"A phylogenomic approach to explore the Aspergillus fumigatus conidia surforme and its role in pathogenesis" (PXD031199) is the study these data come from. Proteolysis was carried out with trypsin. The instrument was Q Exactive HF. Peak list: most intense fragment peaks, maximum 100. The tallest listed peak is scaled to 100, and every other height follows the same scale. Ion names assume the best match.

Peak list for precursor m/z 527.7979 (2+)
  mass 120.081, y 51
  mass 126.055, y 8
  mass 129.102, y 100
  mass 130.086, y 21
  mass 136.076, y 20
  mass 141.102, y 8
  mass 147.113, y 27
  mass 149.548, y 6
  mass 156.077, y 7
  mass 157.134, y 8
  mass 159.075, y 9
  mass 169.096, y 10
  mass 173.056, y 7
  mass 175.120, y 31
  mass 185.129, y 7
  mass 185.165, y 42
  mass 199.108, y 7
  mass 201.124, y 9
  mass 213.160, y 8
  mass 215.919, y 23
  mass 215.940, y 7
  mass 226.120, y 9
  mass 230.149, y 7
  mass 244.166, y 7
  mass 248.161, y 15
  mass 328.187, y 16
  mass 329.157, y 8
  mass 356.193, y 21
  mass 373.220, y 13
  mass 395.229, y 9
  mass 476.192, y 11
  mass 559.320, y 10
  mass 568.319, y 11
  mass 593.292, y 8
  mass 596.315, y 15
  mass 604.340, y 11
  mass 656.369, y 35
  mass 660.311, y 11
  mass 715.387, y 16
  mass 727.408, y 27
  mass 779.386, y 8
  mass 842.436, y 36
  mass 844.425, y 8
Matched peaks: 185.17 a2, 842.44 y8, 656.37 y6, 175.12 y1, 727.41 y7, 356.19 y3-NH3, 328.19 b3, 373.22 y3, 559.32 y5, 213.16 b2
Proposed sequence: IVDAPSVPTR - 99%
Calculated mass: 1053.5819 Da; Error: -0.6 ppm; Explained intensity: 33%; Bond coverage: 6 of 9; Residues the ladder does not order: I1-V2, S6-V7, P8-T9